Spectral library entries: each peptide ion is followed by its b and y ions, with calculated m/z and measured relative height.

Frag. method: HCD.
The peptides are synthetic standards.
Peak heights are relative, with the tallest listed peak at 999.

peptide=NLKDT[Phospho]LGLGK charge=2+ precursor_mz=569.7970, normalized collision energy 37
147.113	549	y1
204.134	999	y2
228.134	270	b2
244.166	190	y5^2
317.218	230	y3
356.229	60	b3
374.240	430	y4
456.234	240	y8^2
471.256	160	b4
487.324	350	y5
765.354	60	b6
783.365	190	y7
911.460	250	y8

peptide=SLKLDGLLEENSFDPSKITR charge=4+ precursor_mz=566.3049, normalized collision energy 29
175.119	60	y1
201.123	60	b2
276.167	60	y2
351.219	470	y6^2
364.221	20	b7^2
389.251	80	y3
408.732	180	y7^2
420.763	20	b8^2
442.302	20	b4
482.267	190	y8^2
485.284	20	b9^2
512.595	70	y13^3
517.346	20	y4
525.783	420	y9^2
557.329	80	b5
582.804	849	y10^2
604.378	80	y5
614.351	290	b6
647.325	859	y11^2
688.032	40	y18^3
701.430	709	y6
711.847	979	y12^2
727.435	999	b7
768.389	200	y13^2
816.457	220	y7
840.519	240	b8
963.526	100	y8
969.562	100	b9
1050.558	60	y9

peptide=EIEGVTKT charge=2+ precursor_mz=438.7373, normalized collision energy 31
120.066	638	y1
224.642	64	y4^2
243.134	319	b2
248.160	914	y2
349.208	999	y3
448.277	149	y4
505.298	914	y5
634.341	935	y6
747.425	64	y7

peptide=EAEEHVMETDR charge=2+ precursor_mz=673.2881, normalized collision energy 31
175.119	319	y1
201.087	130	b2
290.146	29	y2
330.130	101	b3
391.194	203	y3
444.206	478	y7^2
459.172	29	b4
508.727	174	y8^2
520.236	217	y4
573.248	174	y9^2
596.231	261	b5
608.767	217	y10^2
651.277	999	y5
695.299	217	b6
750.345	840	y6
826.340	43	b7
887.404	507	y7
955.383	43	b8
1016.447	217	y8
1145.489	130	y9
1171.457	58	b10

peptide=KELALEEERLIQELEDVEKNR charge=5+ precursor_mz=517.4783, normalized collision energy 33
175.119	461	y1
258.145	230	b2
289.162	96	y2
323.188	135	y5^2
371.229	211	b3
380.701	230	y6^2
417.257	211	y3
442.266	999	b4
445.222	230	y7^2
501.764	423	y8^2
546.299	461	y4
549.793	288	b9^2
555.350	500	b5
566.286	384	y9^2
590.983	269	y14^3
606.335	384	b10^2
630.315	77	y10^2
633.997	557	y15^3
645.368	250	y5
662.877	173	b11^2
677.011	442	y16^3
684.393	115	b6
726.906	77	b12^2
760.395	384	y6
791.428	58	b13^2
889.437	307	y7
1002.521	58	y8

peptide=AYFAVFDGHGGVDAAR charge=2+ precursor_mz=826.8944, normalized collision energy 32
175.119	160	y1
235.108	430	b2
246.156	20	y2
317.193	330	y3
382.176	779	b3
391.699	40	y8^2
420.210	70	y9^2
432.220	70	y4
453.213	480	b4
477.723	70	y10^2
551.257	260	y11^2
552.282	80	b5
588.310	90	y6
600.791	170	y12^2
636.310	210	y13^2
645.331	400	y7
709.844	210	y14^2
782.390	210	y8
791.376	50	y15^2
839.412	649	y9
954.439	450	y10
1008.457	30	b9
1101.507	999	y11
1200.576	310	y12
1271.613	210	y13
1418.681	90	y14

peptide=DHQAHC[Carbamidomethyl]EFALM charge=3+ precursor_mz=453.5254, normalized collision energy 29
150.058	719	y1
253.093	100	b2
263.142	70	y2
375.143	60	b6^2
381.152	30	b3
439.664	639	b7^2
452.189	20	b4
513.198	999	b8^2
548.717	669	b9^2
589.248	50	b5
605.259	30	b10^2
749.278	20	b6
878.321	60	b7
1025.389	40	b8
1096.427	100	b9

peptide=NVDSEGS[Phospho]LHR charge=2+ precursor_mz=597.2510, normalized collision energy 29
175.119	210	y1
214.119	829	b2
312.178	190	y2
329.146	240	b3
416.178	60	b4
425.262	100	y3
433.182	60	y7^2
490.695	140	y8^2
545.220	120	b5
649.282	160	y5
778.324	60	y6
865.356	410	y7
980.383	999	y8